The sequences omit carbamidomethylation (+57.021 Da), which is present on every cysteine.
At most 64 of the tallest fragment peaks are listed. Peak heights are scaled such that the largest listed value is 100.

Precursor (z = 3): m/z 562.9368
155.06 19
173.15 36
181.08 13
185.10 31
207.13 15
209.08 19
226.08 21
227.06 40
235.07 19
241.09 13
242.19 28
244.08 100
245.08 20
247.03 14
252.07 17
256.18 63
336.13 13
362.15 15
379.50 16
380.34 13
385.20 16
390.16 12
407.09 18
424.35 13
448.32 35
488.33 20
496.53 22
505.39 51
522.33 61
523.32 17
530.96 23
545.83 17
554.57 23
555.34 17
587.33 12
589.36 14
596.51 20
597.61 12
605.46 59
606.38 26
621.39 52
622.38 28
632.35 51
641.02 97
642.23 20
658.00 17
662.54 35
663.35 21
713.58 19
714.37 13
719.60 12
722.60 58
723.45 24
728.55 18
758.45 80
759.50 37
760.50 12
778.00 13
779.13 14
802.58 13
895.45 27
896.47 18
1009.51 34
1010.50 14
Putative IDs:
1. DQYATVNHHVHEAR(+10) [99%]
Chemical formula: C65[13C]6H105N21[15N]4O23; Calculated mass: 1685.7898 Da; Precursor error: -0.7 ppm; Bond coverage: 11 of 13; Neutral mass: 1685.789 Da; Stretches of unproven order: D1-Q2, T5-V6
Fragment assignments:
  185.10 y1
  226.08 b2-H2O
  227.06 b2-NH3
  244.08 b2
  256.18 y2
  385.20 y3
  390.16 b3-NH3
  407.09 b3
  448.32 y7++
  505.39 y8++
  522.33 y4
  523.32 y4 isotope
  605.46 y10++
  621.39 y5
  622.38 y5 isotope
  641.02 y11++
  722.60 y12++
  758.45 y6
  759.50 y6 isotope
  895.45 y7
  896.47 y7 isotope
  1009.51 y8
  1010.50 y8 isotope

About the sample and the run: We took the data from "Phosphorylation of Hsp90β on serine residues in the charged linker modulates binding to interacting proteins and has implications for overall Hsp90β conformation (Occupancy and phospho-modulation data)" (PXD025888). Sample from Homo sapiens. Acquisition instrument: Orbitrap Fusion. The fragment scans are low resolution (about ±0.5 m/z).